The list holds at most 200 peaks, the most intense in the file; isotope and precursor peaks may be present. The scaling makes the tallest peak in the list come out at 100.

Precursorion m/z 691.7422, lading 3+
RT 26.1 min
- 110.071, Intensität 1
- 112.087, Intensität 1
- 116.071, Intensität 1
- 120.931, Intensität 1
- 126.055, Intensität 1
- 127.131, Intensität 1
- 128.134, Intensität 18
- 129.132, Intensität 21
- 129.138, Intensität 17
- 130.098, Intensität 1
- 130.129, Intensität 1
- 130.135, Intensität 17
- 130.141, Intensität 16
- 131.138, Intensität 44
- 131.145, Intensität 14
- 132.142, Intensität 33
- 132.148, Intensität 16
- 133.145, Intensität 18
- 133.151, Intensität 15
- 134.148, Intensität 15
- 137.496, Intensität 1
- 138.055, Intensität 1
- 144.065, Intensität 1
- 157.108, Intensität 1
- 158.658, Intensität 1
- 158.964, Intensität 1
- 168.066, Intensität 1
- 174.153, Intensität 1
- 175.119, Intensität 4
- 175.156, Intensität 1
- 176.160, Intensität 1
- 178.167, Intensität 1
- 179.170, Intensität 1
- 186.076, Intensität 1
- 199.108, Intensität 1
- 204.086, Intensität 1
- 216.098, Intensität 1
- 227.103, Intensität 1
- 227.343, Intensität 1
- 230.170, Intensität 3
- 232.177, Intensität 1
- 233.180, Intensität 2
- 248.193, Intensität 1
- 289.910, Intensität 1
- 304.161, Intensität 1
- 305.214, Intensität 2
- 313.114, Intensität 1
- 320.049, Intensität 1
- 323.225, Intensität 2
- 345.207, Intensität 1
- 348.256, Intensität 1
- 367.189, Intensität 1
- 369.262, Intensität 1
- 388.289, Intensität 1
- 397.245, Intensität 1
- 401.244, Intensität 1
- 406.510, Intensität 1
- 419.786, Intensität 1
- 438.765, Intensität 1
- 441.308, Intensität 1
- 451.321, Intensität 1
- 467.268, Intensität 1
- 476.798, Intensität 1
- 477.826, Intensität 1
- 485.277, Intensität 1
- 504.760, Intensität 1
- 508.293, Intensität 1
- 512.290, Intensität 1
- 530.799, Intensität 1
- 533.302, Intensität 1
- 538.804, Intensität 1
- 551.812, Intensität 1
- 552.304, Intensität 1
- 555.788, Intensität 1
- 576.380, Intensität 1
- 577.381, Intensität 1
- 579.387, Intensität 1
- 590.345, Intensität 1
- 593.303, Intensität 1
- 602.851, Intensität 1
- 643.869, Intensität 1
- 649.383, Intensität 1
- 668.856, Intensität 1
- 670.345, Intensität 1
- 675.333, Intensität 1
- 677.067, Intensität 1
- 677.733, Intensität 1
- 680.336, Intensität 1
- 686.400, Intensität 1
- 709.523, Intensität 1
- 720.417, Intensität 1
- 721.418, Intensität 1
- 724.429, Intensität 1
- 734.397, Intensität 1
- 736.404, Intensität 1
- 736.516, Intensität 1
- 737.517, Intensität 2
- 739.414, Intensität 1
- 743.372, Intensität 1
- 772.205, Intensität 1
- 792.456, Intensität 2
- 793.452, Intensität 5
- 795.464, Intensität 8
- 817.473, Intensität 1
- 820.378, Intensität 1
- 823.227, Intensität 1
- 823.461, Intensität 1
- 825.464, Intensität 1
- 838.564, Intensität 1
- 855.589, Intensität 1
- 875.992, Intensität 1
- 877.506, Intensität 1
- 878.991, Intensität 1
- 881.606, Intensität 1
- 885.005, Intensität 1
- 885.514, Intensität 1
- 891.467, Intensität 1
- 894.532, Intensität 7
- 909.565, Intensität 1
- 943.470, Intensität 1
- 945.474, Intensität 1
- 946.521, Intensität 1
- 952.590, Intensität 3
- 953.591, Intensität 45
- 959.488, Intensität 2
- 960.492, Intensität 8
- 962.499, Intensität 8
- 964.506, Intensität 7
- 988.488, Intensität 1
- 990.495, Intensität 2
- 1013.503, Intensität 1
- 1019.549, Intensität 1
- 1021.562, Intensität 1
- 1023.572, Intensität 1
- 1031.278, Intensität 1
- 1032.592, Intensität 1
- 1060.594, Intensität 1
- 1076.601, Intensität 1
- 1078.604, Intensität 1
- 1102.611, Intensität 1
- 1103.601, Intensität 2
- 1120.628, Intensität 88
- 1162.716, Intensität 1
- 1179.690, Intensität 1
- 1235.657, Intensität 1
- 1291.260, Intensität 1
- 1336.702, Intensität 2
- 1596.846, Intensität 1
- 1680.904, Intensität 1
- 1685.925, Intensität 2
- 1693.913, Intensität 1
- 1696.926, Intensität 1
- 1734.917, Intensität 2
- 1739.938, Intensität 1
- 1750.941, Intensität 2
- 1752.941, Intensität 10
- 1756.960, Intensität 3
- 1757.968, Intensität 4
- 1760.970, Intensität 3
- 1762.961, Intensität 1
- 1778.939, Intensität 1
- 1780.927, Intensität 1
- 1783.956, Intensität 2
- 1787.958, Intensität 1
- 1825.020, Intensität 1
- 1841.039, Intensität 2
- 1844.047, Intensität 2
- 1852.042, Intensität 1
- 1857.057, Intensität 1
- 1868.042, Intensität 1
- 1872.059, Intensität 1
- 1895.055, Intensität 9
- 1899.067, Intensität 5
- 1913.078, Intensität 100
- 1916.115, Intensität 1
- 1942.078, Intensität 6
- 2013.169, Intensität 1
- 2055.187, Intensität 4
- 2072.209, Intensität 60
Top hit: [TMTpro]-K[TMTpro]TDPETGK[TMTpro]ER (good, 90%)
Formula: C71[13C]21H156N18[15N]6O28; Matched intensity: 57%; Bond coverage: 8 of 9; Protein match: Glycerol-3-phosphate dehydrogenase, mitochondrial (Gpd2, P35571); Taxon: Rattus norvegicus
What each peak is: immonium R-NH3 at 112.09, tag reporter at 127.13, tag reporter at 128.13, tag reporter at 129.13, tag reporter at 129.14, tag reporter at 130.13, tag reporter at 130.14, tag reporter at 130.14, tag reporter at 131.14, tag reporter at 131.15, tag reporter at 132.14, tag reporter at 132.15, tag reporter at 133.15, tag reporter at 133.15, tag reporter at 134.15, y1-H2O at 157.11, y1 at 175.12, y2 at 304.16, tag ion at 305.21, b1 2+ at 369.26, y4 2+ at 397.25, b2 2+ at 419.79, y5-H2O 2+ at 438.77, y6 2+ at 512.29, y7-H2O 2+ at 551.81, y7-NH3 2+ at 552.30, b5 2+ at 590.35, y9 2+ at 668.86, a1 at 709.52, internal-ETGK[TMTpro] at 720.42, b1 at 737.52, internal-PETGK[TMTpro] at 817.47, b2 at 838.56, y5-NH3 at 877.51, y5 at 894.53, internal-PETGK[TMTpro]E at 946.52, b3 at 953.59, y6 at 1023.57, y7-H2O at 1102.61, y7-NH3 at 1103.60, y7 at 1120.63, b5 at 1179.69, y8 at 1235.66, y9 at 1336.70

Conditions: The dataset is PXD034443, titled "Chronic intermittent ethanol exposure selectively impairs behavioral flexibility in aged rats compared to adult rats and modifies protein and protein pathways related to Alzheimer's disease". This one is from Rattus norvegicus. Conditions of this sample: material: hippocampus; time: aged (70 weeks old at start); tmt mix: ethanol gavage and water gavage rats; fraction: 4. Digestion enzyme: trypsin. Mass spectrometer: Q Exactive HF.